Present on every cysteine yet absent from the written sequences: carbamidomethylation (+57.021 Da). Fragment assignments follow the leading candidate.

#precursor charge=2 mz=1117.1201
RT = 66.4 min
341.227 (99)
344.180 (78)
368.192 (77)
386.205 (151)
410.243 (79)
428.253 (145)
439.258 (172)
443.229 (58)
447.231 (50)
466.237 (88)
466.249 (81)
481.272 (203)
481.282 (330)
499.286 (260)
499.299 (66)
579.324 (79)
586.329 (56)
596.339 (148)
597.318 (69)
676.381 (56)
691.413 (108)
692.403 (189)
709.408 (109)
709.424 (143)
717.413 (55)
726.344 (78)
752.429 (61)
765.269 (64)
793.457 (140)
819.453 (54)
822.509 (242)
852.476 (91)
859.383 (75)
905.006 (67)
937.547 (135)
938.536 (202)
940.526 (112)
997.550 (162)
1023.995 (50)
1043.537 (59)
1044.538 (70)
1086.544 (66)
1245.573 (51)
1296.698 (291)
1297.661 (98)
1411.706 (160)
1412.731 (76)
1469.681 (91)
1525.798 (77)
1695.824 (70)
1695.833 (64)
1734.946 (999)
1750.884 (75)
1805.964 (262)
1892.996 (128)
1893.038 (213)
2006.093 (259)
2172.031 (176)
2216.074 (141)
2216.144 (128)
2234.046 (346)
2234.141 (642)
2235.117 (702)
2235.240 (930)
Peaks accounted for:
  466.24 y3
  579.32 y4
  692.40 y5
  793.46 y6
  940.53 y7
  997.55 y8
  1296.70 y11
  1411.71 y12
  819.45 y14^2+
  1734.95 y15
  1805.96 y16
  1893.00 y17
  2006.09 y18
  428.25 b4
  499.29 b5
  596.34 b6
  709.42 b7
  822.51 b8
  937.55 b9
  410.24 b4-H2O
  481.27 b5-H2O
  691.41 b7-H2O
  439.26 internal PILD
Ranked matches:
- NLLSAPILDPTTGFTLIQYR | 99%
Mods: none
Calculated mass: 2232.2154 Da
Intensity explained: 43%
Backbone bonds with an ion: 14 of 19
Precursor neutral mass: 2232.226 Da

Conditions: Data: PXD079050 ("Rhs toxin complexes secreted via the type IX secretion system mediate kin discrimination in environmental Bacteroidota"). The sample under study is from Chryseobacterium nematophagum. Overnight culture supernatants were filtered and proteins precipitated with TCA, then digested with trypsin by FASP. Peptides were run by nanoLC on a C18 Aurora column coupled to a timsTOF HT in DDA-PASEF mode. Sample conditions: material: culture supernatant (secreted proteins); time: overnight culture; extract: TCA precipitation. The digesting enzyme was trypsin. Run on timsTOF HT.